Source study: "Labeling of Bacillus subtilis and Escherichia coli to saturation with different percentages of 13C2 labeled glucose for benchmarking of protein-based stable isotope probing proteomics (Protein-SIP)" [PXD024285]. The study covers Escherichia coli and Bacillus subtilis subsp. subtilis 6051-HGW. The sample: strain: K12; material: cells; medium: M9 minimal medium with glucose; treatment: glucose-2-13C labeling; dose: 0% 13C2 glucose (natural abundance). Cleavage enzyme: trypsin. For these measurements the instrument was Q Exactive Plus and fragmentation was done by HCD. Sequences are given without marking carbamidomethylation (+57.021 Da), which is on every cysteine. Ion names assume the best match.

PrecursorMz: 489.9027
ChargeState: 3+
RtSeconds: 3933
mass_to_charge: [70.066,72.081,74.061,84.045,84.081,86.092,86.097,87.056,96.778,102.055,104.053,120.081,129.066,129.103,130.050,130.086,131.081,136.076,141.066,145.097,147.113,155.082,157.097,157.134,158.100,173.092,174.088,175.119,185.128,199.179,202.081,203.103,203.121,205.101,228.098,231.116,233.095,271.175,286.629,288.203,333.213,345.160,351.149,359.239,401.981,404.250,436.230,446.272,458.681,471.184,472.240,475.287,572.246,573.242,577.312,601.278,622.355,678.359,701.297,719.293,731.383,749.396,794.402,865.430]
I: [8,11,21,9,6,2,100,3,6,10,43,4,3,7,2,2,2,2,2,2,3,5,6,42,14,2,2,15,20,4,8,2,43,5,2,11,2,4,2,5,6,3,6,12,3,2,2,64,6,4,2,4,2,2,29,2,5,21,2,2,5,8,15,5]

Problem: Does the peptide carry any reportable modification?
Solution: Modifications to report: none.

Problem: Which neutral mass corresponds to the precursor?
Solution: 1466.686 Da, obtained as 3 × (m/z − 1.00728).

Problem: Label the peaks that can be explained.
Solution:
y1 +R	175.119
y2 +I	288.203
y3 +A	359.239
y4 +S	446.272
y5 +M	577.312
y6 +T	678.359
y7 +A	749.396
b2 +MV	231.116
b3 +N	345.160
y2-NH3	271.175
y7-H2O	731.383
b6-H2O	572.246
b7-H2O	701.297
a2	203.121
internal AT-CO	145.097
internal AT-H2O	155.082
internal AI-CO	157.134
internal AT	173.092
internal NS-CO	174.088
internal AI	185.128
internal NS	202.081
internal TM-CO	205.101
internal TM	233.095
imm V	72.081
imm T	74.061
imm E-H2O	84.045
imm L/I	86.097
imm N	87.056
imm E	102.055
imm M	104.053

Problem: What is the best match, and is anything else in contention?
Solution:
1) MVNSGTEATMSAIR: 0.99

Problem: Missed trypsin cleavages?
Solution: None present.

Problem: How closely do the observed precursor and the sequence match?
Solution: Calculated m/z: 489.9025; error: +0.4 ppm.

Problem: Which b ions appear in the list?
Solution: b2 and b3.

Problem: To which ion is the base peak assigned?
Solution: m/z 86.097 is imm L/I: the immonium ion of leucine or isoleucine.